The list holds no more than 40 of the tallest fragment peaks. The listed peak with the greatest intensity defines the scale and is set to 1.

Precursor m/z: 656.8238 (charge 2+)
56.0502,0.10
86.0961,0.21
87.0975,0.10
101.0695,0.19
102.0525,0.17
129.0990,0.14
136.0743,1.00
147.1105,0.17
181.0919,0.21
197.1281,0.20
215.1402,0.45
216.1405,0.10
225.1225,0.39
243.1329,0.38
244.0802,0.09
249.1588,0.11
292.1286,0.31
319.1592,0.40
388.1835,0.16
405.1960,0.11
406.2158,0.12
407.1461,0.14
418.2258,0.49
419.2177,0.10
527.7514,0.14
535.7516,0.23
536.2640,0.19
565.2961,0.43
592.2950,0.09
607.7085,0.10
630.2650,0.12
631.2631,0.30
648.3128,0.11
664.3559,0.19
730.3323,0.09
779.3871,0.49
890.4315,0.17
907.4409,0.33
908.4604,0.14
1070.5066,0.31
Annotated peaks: imm(L/I) (86.10); imm(Q) (101.07); a1+ (102.05); imm(Y) (136.07); y1+ (147.11); a2+ (215.14); b2-H2O+ (225.12); b2+ (243.13); internal-YQ (292.13); y3+ (319.16); b3-H2O+ (388.18); y4+ (418.23); y9++ (535.75); y5+ (565.30); y10++ (592.30); b5-H2O+ (631.26); p-NH3++ (648.31); y6+ (664.36); b6-H2O+ (730.33); y7+ (779.39); y8-NH3+ (890.43); y8+ (907.44); y9+ (1070.51)
Call: ELYQDVFVGDK - very high, 99%
Monoisotopic mass: 1311.6347 Da
Precursor error: -1.2 ppm
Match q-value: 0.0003
Protein match: succinate dehydrogenase (sdhA, I3R8D5)
Protein's organism: Haloferax mediterranei
Residues whose order the peaks leave open: G9-D10

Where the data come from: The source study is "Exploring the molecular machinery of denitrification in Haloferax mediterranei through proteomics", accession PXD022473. The sample comes from Haloferax mediterranei ATCC 33500. Experimental condition: strain: R-4 (ATCC 33500); material: membrane fraction (detergent micelles); genotype: wild type; treatment: anaerobic with 50 mM nitrate (denitrifying); time: 6 days anaerobic incubation; medium: 20% salt water with 0.5% yeast extract; extract: Triton X-100 solubilised membrane proteins; method: reversed-phase peptide LC, positive ESI QTOF, Auto MS/MS. The digestion used trypsin. Note that fragmentation was by CID.